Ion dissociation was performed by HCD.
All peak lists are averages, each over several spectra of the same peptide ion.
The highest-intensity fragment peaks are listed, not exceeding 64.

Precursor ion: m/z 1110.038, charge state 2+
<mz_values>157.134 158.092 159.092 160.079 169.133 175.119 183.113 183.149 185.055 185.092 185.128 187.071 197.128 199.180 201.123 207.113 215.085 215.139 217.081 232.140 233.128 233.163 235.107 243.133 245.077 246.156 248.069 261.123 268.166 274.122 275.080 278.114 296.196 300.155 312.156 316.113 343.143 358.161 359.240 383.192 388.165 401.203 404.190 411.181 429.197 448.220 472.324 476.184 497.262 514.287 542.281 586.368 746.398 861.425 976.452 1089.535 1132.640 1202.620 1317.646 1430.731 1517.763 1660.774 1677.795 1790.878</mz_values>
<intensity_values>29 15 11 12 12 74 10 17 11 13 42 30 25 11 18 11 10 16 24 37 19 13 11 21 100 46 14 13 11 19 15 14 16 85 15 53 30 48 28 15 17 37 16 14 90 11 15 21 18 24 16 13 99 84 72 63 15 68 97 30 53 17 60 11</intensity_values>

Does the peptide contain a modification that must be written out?
Yes. Mods: carbamidomethylation on C6 and carbamidomethylation on C14.

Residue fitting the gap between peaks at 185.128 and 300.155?
For a gap of 115.027, the match is aspartate (D), with residue mass 115.027.

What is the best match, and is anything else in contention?
LADEIC[Carbamidomethyl]SIDLLDDC[Carbamidomethyl]NLIAR
Chance of being right: 99%
Other contenders: n/a

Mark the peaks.
a2: 157.134
y1-NH3: 158.092
y1: 175.119
SI-H2O internal: 183.113
b2: 185.128
AD internal: 187.071
SI internal: 201.123
EI-CO internal: 215.139
DE-CO internal: 217.081
EI internal: 243.133
DE internal: 245.077
y2: 246.156
C[Carbamidomethyl]S internal: 248.069
IC[Carbamidomethyl] internal: 274.122
C[Carbamidomethyl]N internal: 275.080
b3: 300.155
ADE internal: 316.113
DEI internal: 358.161
y3: 359.240
C[Carbamidomethyl]NL internal: 388.165
a4: 401.203
b4: 429.197
y4: 472.324
C[Carbamidomethyl]SID internal: 476.184
a5: 514.287
b5: 542.281
y5: 586.368
y6: 746.398
y7: 861.425
y8: 976.452
y9: 1089.535
y10: 1202.620
y11: 1317.646
y12: 1430.731
y13: 1517.763
y14-NH3: 1660.774
y14: 1677.795
y15: 1790.878